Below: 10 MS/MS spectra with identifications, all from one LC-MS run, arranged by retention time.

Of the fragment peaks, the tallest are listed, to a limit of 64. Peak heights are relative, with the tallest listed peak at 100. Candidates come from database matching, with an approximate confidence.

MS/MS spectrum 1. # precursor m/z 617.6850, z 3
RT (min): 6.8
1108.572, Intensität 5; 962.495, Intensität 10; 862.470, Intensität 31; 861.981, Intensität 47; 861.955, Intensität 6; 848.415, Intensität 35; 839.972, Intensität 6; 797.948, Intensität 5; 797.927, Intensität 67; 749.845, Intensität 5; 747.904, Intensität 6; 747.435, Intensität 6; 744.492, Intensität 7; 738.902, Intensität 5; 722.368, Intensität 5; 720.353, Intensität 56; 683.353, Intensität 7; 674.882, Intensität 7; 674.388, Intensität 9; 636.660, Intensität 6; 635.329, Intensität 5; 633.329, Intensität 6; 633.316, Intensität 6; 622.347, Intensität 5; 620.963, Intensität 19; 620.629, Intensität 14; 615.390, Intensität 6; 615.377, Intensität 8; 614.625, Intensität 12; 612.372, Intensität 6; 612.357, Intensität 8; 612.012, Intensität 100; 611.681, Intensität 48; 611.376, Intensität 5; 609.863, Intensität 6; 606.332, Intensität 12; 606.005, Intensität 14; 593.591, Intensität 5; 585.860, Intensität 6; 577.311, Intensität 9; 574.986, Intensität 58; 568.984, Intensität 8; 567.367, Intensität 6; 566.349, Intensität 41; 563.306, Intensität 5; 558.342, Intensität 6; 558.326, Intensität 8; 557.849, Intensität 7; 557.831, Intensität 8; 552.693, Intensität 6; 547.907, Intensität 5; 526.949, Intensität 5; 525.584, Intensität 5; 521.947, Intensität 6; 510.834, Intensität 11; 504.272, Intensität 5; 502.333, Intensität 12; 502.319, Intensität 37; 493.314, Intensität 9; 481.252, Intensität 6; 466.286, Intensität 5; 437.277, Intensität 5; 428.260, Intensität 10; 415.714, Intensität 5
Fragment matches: y8++ = 481.252, b8-H2O++ = 493.314, b8++ = 502.319, y4 = 504.272, b9-NH3++ = 557.831, b9++ = 566.349, y14+++ = 574.986, b10++ = 609.863, precursor-H2O+++ = 611.681, precursor-NH3+++ = 612.012, b5 = 615.377, y5 = 633.316, b11++ = 674.388, y11++ = 683.353, y6 = 720.353, b12++ = 738.902, y13++ = 797.927, y7 = 848.415, y14++ = 861.981, y9 = 1108.572
Candidates, best first:
  KKTKEKFLQSEETVR: secure, 99%
PTMs: none | Elemental formula: C81H139N23O26 | Source protein: Seminal vesicle secretory protein 4 (Svs4, P18419) | Taxon: Mus musculus

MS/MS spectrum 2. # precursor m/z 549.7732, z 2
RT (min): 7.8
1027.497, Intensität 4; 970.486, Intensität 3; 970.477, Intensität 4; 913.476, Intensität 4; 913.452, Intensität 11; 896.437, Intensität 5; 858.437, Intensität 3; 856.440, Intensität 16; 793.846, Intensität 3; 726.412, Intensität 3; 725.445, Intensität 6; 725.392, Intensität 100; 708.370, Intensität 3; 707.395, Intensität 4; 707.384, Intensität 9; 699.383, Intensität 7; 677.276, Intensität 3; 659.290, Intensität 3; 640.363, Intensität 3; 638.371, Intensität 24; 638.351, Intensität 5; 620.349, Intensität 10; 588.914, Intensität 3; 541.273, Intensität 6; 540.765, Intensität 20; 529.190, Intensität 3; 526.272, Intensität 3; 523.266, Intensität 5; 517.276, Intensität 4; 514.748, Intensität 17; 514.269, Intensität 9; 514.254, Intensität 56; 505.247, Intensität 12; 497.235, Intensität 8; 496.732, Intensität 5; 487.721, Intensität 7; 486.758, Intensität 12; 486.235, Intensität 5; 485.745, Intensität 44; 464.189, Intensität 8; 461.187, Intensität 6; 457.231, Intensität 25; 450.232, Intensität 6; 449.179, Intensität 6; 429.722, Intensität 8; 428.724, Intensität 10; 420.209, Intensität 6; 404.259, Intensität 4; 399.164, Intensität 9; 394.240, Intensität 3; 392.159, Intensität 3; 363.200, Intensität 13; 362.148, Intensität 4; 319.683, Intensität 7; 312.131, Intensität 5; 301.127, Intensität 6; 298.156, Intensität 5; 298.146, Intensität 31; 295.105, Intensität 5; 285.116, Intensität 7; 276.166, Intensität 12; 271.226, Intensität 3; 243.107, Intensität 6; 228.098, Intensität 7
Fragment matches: b4 = 243.107, y2 = 276.166, y5++ = 319.683, y6++ = 363.200, y3 = 404.259, y7-NH3++ = 420.209, y7++ = 428.724, SSFK internal = 450.232, y8++ = 457.231, b6 = 461.187, y9++ = 485.745, y10-H2O++ = 505.247, y10++ = 514.254, precursor-H2O++ = 540.765, y5-H2O = 620.349, y5 = 638.371, b8-H2O = 677.276, y6-H2O = 707.384, y6-NH3 = 708.370, y6 = 725.392, y7 = 856.440, y8-NH3 = 896.437, y8 = 913.452, y9 = 970.477, y10 = 1027.497
Candidates, best first:
  AGGGMSSFKTR: secure, 99%
PTMs: none | Elemental formula: C45H75N15O15S | Source protein: Seminal vesicle secretory protein 5 (Svs5, P30933) | Taxon: Mus musculus

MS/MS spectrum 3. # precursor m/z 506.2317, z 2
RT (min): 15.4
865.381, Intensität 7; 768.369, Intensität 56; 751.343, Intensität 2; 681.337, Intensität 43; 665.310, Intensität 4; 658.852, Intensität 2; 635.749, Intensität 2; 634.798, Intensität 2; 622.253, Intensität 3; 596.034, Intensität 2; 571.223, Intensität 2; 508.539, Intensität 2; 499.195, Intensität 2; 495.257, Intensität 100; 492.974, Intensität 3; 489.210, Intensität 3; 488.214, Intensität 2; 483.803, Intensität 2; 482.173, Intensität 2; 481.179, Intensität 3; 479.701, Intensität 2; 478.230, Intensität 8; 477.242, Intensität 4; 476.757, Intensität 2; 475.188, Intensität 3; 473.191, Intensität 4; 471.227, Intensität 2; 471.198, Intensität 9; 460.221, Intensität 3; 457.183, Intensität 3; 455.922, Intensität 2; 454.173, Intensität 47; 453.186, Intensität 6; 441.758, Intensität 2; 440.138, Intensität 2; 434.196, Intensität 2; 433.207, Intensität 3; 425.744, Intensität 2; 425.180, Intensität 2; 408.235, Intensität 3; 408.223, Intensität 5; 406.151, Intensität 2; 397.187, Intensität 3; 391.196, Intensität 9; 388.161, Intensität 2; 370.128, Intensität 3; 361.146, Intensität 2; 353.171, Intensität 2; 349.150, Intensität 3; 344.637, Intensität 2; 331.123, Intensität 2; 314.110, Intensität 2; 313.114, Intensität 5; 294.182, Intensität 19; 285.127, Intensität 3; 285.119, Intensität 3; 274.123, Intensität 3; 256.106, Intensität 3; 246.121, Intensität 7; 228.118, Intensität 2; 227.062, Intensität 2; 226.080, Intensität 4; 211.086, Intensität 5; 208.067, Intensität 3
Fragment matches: b2-H2O = 226.080, y2 = 294.182, b3-H2O = 313.114, b3 = 331.123, SNF internal = 349.150, NSW internal = 388.161, y3-NH3 = 391.196, y3 = 408.223, y4-H2O = 477.242, y4-NH3 = 478.230, y4 = 495.257, b4-H2O = 499.195, y5 = 681.337, y6-NH3 = 751.343, y6 = 768.369, y7-NH3 = 865.381
Candidates, best first:
  ENSWSNFK: secure, 99%
PTMs: none | Elemental formula: C45H62N12O15 | Source protein: Seminal vesicle secretory protein 5 (Svs5, P30933) | Taxon: Mus musculus

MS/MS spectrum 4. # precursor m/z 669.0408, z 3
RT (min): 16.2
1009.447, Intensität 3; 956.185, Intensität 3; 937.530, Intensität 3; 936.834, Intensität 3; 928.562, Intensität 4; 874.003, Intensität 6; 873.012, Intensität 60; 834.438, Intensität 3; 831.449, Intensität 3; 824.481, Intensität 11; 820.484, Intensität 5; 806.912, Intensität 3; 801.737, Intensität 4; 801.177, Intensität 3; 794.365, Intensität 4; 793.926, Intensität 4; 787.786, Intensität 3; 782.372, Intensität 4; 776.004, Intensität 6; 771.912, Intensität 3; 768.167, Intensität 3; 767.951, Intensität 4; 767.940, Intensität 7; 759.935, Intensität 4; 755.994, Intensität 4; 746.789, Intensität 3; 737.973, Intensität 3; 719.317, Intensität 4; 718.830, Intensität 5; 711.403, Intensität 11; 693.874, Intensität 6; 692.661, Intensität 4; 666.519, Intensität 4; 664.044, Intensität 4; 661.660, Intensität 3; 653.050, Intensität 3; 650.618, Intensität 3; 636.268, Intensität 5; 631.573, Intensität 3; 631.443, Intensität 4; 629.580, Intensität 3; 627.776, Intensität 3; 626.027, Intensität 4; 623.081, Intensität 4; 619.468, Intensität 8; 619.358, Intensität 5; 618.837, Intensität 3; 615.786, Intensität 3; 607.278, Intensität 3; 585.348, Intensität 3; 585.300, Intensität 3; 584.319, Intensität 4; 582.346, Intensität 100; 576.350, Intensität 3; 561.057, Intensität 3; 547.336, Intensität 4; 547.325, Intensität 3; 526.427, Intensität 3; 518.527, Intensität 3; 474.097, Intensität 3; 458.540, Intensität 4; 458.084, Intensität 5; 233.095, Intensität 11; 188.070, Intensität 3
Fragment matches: a2 = 233.095, y15+++ = 582.346, b5 = 584.319, y12++ = 711.403, y13++ = 767.940, y14++ = 824.481, y15++ = 873.012, y16++ = 937.530
Candidates, best first:
  MEPILGRAQYSQLRKKS: probable, 90%
PTMs: none | Elemental formula: C87H149N27O25S | Source protein: Perilipin-1 (Plin1, Q8CGN5) | Taxon: Mus musculus

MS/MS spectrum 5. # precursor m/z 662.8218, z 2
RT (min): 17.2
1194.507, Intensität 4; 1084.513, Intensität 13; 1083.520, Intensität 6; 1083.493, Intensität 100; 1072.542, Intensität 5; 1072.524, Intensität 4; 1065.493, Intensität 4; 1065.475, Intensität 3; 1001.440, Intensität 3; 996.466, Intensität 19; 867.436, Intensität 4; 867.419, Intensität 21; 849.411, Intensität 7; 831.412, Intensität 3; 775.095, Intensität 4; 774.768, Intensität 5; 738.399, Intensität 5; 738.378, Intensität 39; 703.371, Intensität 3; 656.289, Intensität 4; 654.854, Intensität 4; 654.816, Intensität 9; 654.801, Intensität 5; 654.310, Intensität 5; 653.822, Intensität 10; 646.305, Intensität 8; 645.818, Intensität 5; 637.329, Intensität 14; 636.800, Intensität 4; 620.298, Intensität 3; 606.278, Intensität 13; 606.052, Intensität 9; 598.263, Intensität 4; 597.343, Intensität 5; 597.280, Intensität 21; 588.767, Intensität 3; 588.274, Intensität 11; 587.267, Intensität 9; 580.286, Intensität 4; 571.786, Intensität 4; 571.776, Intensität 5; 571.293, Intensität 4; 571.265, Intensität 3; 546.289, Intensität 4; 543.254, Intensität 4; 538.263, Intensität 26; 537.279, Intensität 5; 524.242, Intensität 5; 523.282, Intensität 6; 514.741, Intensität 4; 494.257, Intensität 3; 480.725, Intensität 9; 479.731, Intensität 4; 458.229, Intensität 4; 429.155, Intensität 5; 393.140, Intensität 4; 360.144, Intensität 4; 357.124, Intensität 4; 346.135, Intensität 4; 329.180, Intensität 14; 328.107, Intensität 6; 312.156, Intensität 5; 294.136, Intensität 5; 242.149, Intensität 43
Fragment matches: b2 = 242.149, b3-NH3 = 312.156, b3 = 329.180, b4 = 458.229, y4 = 538.263, b10-NH3++ = 571.776, b10++ = 580.286, b5 = 587.267, y10-H2O++ = 597.280, y10++ = 606.278, y5-NH3 = 620.298, y5 = 637.329, precursor-H2O++ = 653.822, precursor-NH3++ = 654.310, y6 = 738.378, y7-H2O = 849.411, y7 = 867.419, y8 = 996.466, y9-H2O = 1065.493, b9 = 1072.524, y9 = 1083.493
Candidates, best first:
  LQSEETVRESF: secure, 99%
PTMs: none | Elemental formula: C56H89N15O22 | Source protein: Seminal vesicle secretory protein 4 (Svs4, P18419) | Taxon: Mus musculus

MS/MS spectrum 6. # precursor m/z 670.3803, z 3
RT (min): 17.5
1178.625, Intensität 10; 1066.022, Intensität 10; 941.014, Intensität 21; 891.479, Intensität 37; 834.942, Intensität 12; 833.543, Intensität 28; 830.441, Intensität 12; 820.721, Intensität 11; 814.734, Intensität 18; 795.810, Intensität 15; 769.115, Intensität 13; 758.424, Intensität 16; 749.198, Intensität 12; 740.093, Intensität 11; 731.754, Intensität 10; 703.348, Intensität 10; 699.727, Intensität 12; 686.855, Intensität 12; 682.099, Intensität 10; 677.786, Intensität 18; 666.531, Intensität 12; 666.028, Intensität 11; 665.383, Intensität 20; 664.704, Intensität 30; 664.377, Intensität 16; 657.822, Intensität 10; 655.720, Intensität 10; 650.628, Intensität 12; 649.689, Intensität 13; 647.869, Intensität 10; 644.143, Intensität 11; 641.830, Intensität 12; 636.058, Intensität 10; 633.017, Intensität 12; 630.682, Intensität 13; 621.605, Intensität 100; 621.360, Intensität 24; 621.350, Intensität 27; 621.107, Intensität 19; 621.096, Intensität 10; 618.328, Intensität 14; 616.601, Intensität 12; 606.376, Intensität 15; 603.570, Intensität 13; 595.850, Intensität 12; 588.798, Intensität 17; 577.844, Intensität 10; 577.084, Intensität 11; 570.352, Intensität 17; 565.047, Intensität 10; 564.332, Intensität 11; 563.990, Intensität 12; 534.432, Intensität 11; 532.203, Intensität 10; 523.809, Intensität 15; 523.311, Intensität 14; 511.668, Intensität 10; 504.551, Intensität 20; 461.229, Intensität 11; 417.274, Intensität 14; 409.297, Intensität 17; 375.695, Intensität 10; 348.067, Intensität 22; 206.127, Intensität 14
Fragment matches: b7++ = 417.274, b9++ = 523.311, b9++ 13C = 523.809, y12++ = 588.798, precursor-H2O+++ = 664.377, precursor-NH3+++ = 664.704, b7 = 833.543, y16++ = 834.942, y17++ = 891.479, y18++ = 941.014
Candidates, best first:
  KVLKQVHPDTGISSKAMGI: probable, 90%
PTMs: none | Elemental formula: C88H153N25O26S

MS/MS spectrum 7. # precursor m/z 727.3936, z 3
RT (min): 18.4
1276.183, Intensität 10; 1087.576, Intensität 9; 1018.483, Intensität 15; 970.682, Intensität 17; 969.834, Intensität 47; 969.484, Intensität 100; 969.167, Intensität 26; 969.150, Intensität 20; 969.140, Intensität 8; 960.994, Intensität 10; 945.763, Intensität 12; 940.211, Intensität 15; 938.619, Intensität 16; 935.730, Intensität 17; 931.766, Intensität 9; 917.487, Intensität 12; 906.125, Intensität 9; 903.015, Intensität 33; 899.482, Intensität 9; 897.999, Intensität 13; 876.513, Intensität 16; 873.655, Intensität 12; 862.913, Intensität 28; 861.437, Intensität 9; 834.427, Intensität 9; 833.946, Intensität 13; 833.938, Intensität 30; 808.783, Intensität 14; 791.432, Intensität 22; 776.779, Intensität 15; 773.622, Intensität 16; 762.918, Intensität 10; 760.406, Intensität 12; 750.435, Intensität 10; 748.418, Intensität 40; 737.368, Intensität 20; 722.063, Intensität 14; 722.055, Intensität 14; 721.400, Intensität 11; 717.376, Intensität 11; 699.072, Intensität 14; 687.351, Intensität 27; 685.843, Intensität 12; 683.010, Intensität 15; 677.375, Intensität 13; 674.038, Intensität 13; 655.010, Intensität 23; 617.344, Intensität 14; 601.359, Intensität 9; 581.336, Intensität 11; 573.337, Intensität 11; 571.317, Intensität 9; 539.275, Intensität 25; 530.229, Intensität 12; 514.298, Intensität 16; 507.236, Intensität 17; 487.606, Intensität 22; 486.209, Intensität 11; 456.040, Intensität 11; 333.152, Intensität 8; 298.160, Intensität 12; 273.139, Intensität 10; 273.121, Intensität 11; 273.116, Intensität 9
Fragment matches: b3 = 273.121, b5 = 514.298, b12++ = 539.275, precursor-H2O+++ = 721.400, y7 = 748.418, b16++ = 760.406, y17++ = 833.938, y8 = 876.513, y18++ = 897.999, b20++ = 960.994
Candidates, best first:
  SGQLKSGGSAFGQVKSSVSQIK: probable, 90%
PTMs: none | Elemental formula: C93H158N28O32

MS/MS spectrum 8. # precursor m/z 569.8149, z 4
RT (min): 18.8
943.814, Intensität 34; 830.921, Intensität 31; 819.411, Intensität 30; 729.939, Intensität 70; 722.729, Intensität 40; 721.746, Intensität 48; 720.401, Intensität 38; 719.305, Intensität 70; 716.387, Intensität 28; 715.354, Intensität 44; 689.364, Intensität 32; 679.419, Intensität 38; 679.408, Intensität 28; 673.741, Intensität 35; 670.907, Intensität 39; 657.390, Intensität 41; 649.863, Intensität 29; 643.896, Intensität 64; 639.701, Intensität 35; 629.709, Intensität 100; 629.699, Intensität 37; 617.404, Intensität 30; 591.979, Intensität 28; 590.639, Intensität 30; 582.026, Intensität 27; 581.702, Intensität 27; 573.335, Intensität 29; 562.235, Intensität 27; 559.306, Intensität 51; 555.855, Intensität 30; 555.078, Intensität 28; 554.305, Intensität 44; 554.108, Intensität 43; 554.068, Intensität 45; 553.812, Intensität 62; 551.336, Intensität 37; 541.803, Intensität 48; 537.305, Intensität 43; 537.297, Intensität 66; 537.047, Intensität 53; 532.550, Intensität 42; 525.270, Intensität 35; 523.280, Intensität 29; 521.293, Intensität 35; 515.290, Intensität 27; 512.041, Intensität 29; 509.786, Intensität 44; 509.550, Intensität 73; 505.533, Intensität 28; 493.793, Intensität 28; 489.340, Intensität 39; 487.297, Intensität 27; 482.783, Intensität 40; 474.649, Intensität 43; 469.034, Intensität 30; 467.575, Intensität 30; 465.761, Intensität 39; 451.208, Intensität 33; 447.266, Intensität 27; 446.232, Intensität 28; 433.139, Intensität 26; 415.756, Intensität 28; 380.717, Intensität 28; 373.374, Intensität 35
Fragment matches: y7++ = 415.756, b9-H2O++ = 451.208, y4 = 489.340, y10++ = 551.336, precursor-CH4SO++++ = 553.812, precursor-CH4SO++++ 13C = 554.068, y5 = 617.404, y19+++ = 629.709, y12++ = 643.896, y13-NH3++ = 670.907, y13++ = 679.408, b15-NH3++ = 715.354, b7 = 719.305, y14++ = 729.939
Candidates, best first:
  (ac)-AEM(ox)GSKGVTAGKIASNVQKKLT: probable, 90%
PTMs: acetylation on the N-terminus and oxidation on M3 | Elemental formula: C96H170N28O33S | Source protein: Myc box-dependent-interacting protein 1 (Bin1, O08539) | Taxon: Mus musculus

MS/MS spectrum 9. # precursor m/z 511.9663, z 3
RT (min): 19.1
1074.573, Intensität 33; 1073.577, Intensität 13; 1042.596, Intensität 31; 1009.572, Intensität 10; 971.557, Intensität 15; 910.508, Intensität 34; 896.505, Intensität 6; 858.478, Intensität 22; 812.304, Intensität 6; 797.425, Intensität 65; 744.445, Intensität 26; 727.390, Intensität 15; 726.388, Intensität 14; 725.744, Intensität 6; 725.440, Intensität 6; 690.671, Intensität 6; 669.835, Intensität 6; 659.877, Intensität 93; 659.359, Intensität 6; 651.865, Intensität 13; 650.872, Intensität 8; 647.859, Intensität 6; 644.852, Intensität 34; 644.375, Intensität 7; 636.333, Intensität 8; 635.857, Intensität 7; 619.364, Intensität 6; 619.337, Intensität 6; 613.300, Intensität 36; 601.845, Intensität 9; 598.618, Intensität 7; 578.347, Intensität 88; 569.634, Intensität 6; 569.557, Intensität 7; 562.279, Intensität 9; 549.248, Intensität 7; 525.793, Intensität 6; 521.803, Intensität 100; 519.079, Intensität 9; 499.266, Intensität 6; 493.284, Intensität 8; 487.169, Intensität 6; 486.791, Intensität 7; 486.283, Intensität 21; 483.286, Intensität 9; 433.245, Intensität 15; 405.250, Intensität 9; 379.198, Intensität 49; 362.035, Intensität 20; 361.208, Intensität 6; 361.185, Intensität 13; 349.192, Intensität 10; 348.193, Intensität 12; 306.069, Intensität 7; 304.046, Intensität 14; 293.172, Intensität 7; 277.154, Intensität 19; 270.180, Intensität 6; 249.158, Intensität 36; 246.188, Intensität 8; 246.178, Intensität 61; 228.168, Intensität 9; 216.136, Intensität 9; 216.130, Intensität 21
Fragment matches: b2 = 216.136, y2-H2O = 228.168, y2 = 246.178, YL-CO internal = 249.158, YL internal = 277.154, YLA internal = 348.193, b3-H2O = 361.185, y3 = 361.208, b3 = 379.198, KYL internal = 405.250, y9++ = 486.283, b9-H2O++ = 493.284, y10++ = 521.803, y11++ = 578.347, b12-H2O++ = 635.857, b12-NH3++ = 636.333, b12++ = 644.852, y12-H2O++ = 650.872, y12++ = 659.877, y7 = 744.445, y8 = 858.478, y9 = 971.557, y10 = 1042.596
Candidates, best first:
  SKYLALNGRGLDVK: secure, 99%
PTMs: none | Elemental formula: C68H116N20O20 | Source protein: Myotilin (Myot, Q9JIF9) | Taxon: Mus musculus

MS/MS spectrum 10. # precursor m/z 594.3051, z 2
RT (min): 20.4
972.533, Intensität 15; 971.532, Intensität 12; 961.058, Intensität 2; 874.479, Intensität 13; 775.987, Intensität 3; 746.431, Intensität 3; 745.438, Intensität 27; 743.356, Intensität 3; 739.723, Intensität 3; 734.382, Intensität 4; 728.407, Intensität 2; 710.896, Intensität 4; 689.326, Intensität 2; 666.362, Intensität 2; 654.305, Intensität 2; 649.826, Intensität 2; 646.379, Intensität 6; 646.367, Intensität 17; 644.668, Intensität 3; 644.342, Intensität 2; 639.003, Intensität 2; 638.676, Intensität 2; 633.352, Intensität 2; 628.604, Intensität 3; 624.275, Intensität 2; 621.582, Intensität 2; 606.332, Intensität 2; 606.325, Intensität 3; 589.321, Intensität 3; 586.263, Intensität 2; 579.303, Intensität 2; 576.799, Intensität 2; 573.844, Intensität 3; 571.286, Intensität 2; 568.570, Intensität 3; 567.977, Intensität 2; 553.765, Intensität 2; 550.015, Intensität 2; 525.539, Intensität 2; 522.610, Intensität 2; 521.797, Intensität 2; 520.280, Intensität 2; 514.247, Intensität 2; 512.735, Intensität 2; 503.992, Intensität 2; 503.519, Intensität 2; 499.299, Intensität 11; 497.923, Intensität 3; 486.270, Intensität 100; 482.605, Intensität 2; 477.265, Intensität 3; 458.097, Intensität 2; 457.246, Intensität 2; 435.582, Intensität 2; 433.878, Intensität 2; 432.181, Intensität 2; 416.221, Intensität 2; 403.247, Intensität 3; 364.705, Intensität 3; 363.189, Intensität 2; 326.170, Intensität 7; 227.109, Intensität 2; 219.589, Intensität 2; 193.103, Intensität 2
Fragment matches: PEV internal = 326.170, y6-NH3++ = 364.705, FVR internal = 403.247, y8-H2O++ = 477.265, y8++ = 486.270, y4 = 499.299, y5 = 646.367, y6-NH3 = 728.407, y6 = 745.438, y7 = 874.479, y8 = 971.532
Candidates, best first:
  SEPEVFVRPQ: secure, 99%
PTMs: none | Elemental formula: C53H82N14O17 | Source protein: Seminal vesicle secretory protein 4 (Svs4, P18419) | Taxon: Mus musculus

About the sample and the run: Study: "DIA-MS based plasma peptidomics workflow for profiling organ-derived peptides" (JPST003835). The sample was obtained from Mus musculus. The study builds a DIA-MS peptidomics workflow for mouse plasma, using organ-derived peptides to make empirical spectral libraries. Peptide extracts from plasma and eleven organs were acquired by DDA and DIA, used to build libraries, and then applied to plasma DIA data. Sample conditions: material: muscle; extract: endogenous peptide extract. The samples were not digested with a protease. The experiment used timsTOF HT as its mass spectrometer.